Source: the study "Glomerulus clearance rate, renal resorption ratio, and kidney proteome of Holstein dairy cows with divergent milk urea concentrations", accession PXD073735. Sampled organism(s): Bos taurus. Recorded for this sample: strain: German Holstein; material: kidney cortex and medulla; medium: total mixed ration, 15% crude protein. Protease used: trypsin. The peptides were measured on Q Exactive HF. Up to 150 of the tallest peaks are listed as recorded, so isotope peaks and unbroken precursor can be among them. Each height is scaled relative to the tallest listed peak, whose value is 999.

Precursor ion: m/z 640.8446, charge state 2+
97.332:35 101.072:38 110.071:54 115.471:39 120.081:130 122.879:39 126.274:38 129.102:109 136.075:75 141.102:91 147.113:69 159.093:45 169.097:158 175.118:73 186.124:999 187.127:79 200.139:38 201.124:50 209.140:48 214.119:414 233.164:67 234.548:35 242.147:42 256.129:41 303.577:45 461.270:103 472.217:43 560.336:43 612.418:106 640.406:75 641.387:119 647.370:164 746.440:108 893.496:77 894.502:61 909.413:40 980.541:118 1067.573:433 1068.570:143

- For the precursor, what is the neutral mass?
  Take the m/z, subtract 1.00728, multiply what remains by 2, and you get 1279.675 Da.

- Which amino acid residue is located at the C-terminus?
  Lysine (K)

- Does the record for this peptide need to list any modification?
  No reportable modification.

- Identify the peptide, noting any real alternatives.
    NVSSFVSVNSLK, 0.99

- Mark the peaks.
    147.113 y1
  461.270 y4
  560.336 y5
  647.370 y6
  746.440 y7
  893.496 y8
  980.541 y9
  1067.573 y10
  214.119 b2
  129.102 y1-18
  186.124 a2
  201.124 SL internal
  120.081 imm(F)
  187.127 a2 iso1
  894.502 y8 iso1
  1068.570 y10 iso1

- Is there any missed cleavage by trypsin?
  Zero.

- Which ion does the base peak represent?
  m/z 186.124 represents a2, namely the first 2 residues (NV), charge 1+, minus CO.

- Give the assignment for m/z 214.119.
  You are looking at b2 at m/z 214.119, which corresponds to the first 2 residues (NV), charge 1+.

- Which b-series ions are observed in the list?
  b2.